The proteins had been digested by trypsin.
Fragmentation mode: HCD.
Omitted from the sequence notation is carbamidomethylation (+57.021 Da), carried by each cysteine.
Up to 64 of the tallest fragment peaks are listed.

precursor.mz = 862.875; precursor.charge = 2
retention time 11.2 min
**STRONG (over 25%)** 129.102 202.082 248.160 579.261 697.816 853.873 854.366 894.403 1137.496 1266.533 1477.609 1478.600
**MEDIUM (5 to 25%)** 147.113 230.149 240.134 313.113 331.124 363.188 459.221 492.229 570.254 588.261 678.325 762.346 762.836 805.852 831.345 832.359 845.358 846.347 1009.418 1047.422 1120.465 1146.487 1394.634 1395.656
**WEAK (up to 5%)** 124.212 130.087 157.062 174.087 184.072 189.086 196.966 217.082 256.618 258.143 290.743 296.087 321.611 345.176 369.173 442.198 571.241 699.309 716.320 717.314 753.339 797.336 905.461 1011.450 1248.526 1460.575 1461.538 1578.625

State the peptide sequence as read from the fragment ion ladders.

Precursor at m/z 862.875 and 2+, hence neutral mass 1723.735 Da.

y series, C-terminal residue first, counted from water plus a proton (19.018):
y1 147.113: +128.095 = K
y2 248.160: +101.047 = T
y3 363.188: +115.028 = D
y4 492.229: +129.041 = E
y5 579.261: +87.032 = S
y6 678.325: +99.064 = V
y8 894.403: +216.078 = a gap, perhaps D + T, or E + S
y10 1137.496: +243.093 = a gap, perhaps D + Q, or E + N, or G + W
y11 1266.533: +129.037 = E
y12 1394.634: +128.101 = K
Taking the last y ion from MH+ leaves 330.11 = a gap, left open

b ions read from the N-terminal end; the starting point is a proton (1.007):
b2 202.082: +201.075 = a gap, perhaps N + S
b3 331.124: +129.042 = E
b4 459.221: +128.097 = K
b5 588.261: +129.040 = E
b6 716.320: +128.059 = Q
b7 831.345: +115.025 = D
b9 1047.422: +216.077 = a gap, perhaps D + T, or E + S
b10 1146.487: +99.065 = V
b? 1578.625: +432.138 = a gap, left open
MH+ less water exceeds the last b ion by 128.11, corresponding to K

Together the steps give (201.075 Da)EKEQD(216.077 Da)VSEDTK, with each open stretch written as its mass.

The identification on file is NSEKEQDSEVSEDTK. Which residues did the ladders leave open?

NS weighs 201.075, for the gap of 201.075.
SE weighs 216.075, for the gap of 216.077.
The whole peptide comes to 1723.738 Da, against 1723.735 measured.

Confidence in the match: 0.99
Assigned peaks:
p-NH3^2: 854.366
y2: 248.160
y11: 1266.533
y5: 579.261
y8: 894.403
y10: 1137.496
y12^2: 697.816
p-H2O^2: 853.873
y1-H2O: 129.102
b2: 202.082
b5: 588.261
b7: 831.345
y6: 678.325
y3: 363.188
b3: 331.124
int(EK-H2O): 240.134
y1: 147.113
y14^2: 805.852
y12: 1394.634
y10-NH3: 1120.465
b10: 1146.487
b3-H2O: 313.113
b9: 1047.422
b5-H2O: 570.254
y2-H2O: 230.149
y13^2: 762.346
b4: 459.221
y4: 492.229
y11-H2O: 1248.526
b6: 716.320
y3-H2O: 345.176
b13-NH3: 1460.575
b5-NH3: 571.241
int(SE): 217.082
a2: 174.087
b14: 1578.625
y1-NH3: 130.087
y13-H2O^2: 753.339
y14-NH3^2: 797.336
b4-NH3: 442.198
int(EK): 258.143
b2-H2O: 184.072
int(SE-CO): 189.086